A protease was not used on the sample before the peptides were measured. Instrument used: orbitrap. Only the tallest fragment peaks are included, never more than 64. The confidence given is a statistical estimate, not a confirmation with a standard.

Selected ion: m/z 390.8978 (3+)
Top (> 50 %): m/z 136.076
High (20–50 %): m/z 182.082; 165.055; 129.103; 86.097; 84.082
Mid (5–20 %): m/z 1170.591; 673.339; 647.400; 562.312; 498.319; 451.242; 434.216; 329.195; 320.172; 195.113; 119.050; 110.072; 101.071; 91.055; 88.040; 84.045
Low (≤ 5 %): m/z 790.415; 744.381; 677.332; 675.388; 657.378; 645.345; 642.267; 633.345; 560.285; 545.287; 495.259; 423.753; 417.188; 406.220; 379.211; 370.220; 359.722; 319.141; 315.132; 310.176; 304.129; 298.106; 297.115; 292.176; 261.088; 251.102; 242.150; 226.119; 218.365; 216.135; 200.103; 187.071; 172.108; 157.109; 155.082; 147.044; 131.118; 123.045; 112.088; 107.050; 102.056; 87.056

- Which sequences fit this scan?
  RVNKLLQHY
Posterior probability: 98%

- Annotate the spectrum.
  {"imm(Q-NH3)": 84.045, "imm(K-NH3)": 84.082, "imm(L/I)": 86.097, "imm(N)": 87.056, "imm(Q)": 101.071, "imm(H)": 110.072, "imm(R-NH3)": 112.088, "imm(Y)": 136.076, "y1": 182.082, "LQ internal": 242.150, "y2": 319.141, "b3": 370.220, "LQH internal": 379.211, "b4": 498.319, "y4": 560.285}

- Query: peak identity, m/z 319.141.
  The ion observed at m/z 319.141 is y2. It represents the last 2 residues (HY), charge 1+.

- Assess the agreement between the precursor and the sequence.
  Calc. m/z 390.8963, error +4.0 ppm.

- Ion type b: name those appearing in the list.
  b3 and b4.